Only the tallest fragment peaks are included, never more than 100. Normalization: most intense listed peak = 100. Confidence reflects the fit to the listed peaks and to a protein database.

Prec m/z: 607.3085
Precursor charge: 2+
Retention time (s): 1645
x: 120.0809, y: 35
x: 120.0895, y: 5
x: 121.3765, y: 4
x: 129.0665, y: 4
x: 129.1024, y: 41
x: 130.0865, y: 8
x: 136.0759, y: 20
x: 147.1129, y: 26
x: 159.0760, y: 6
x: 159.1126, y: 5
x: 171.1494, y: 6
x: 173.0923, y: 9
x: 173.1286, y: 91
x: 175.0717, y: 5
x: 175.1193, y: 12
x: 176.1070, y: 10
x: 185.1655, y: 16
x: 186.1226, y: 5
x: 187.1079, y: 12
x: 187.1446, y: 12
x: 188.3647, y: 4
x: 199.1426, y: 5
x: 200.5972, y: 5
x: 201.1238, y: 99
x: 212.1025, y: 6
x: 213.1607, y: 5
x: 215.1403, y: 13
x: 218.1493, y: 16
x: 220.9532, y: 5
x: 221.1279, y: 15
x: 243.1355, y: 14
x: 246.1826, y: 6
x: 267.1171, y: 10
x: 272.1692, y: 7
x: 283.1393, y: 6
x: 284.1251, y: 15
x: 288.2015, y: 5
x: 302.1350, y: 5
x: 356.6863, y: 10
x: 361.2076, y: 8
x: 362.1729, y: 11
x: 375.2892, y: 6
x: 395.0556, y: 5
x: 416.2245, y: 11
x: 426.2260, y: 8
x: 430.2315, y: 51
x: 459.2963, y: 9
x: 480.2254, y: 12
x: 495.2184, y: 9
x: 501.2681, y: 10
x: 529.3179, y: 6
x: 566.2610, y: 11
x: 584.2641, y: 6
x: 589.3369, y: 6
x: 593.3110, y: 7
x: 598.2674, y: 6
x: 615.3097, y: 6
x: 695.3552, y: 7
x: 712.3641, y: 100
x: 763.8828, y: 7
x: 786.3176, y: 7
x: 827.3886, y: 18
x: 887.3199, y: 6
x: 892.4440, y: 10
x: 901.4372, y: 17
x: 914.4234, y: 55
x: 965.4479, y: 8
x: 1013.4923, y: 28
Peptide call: SLVSDPNAPN(+0.98)AK (high, 98%)
Mods: deamidation on N10; Calculated mass: 1212.5986 Da; Precursor error: +3.1 ppm; Bonds covered: 9 of 11; Neutral mass: 1212.602 Da; Order taken from the database: S1-L2, P9-N10
What each peak is:
147.1129  y1
218.1493  y2
430.2315  y4
501.2681  y5
615.3097  y6
712.3641  y7
356.6863  y7 2+
827.3886  y8
914.4234  y9
1013.4923  y10
201.1238  b2
129.1024  y1-H2O
130.0865  y1-NH3
173.1286  a2
159.1126  internal VS-CO
185.1655  internal LV-CO
187.1079  internal VS
212.1025  internal PN
213.1607  internal LV
283.1393  internal PNA
284.1251  internal APN(+0.98)
302.1350  internal VSD
495.2184  internal PNAPN(+0.98)
566.2610  internal PNAPN(+0.98)A

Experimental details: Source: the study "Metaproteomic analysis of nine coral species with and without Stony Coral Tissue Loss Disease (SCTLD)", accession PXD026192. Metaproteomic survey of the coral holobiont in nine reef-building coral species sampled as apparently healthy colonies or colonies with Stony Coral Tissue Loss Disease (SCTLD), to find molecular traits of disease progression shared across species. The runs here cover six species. Recorded for this sample: organism: Pseudodiploria clivosa; material: coral nubbin (tissue with skeleton). Digest: trypsin. Recorded on Orbitrap Fusion Lumos.